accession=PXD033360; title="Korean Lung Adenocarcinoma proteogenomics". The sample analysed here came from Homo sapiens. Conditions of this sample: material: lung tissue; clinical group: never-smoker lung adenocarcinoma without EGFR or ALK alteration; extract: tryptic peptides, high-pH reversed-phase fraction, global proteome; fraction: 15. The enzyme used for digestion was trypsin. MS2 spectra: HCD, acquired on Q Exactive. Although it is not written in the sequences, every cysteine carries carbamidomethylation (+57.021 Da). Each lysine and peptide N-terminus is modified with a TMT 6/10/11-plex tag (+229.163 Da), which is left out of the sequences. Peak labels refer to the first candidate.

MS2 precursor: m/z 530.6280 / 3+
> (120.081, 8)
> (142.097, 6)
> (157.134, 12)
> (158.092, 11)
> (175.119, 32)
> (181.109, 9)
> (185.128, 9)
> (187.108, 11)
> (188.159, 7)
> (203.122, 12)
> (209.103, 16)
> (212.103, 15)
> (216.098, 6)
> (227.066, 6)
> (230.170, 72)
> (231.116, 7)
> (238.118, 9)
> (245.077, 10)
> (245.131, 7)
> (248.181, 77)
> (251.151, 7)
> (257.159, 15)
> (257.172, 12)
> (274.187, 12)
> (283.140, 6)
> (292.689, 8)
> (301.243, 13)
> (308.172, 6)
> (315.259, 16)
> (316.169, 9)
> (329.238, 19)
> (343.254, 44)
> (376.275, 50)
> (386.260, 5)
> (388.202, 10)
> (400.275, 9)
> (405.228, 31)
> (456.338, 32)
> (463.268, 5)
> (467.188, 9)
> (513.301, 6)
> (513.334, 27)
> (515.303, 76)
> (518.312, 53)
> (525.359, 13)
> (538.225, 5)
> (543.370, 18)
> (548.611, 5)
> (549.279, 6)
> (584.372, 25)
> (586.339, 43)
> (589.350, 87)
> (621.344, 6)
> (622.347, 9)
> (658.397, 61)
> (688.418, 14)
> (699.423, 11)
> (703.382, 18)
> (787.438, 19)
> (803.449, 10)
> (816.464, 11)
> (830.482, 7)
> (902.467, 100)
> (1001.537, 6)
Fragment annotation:
902.467 b6
589.350 y5
230.170 cleaved tag
658.397 b4
518.312 y4
343.254 b1
175.119 y1
456.338 b2
405.228 y3
787.438 b5
543.370 b3
315.259 a1
257.159 y2-NH3
688.418 y6
525.359 b3-H2O
203.122 int. MV-CO
274.187 y2
157.134 int. AL-CO
158.092 y1-NH3
388.202 y3-NH3
245.077 int. DE
803.449 y7
185.128 int. AL
316.169 int. ALM
231.116 int. MV
245.131 int. LM
227.066 int. DE-H2O
1001.537 b7
Suggested sequence: LLSDEDVALMVR (confident)
PTMs: only the fixed ones | Monoisotopic mass: 1588.8697 Da | Mass error: -4.8 ppm | Backbone bonds with an ion: 11 of 11 | Stretches of unproven order: none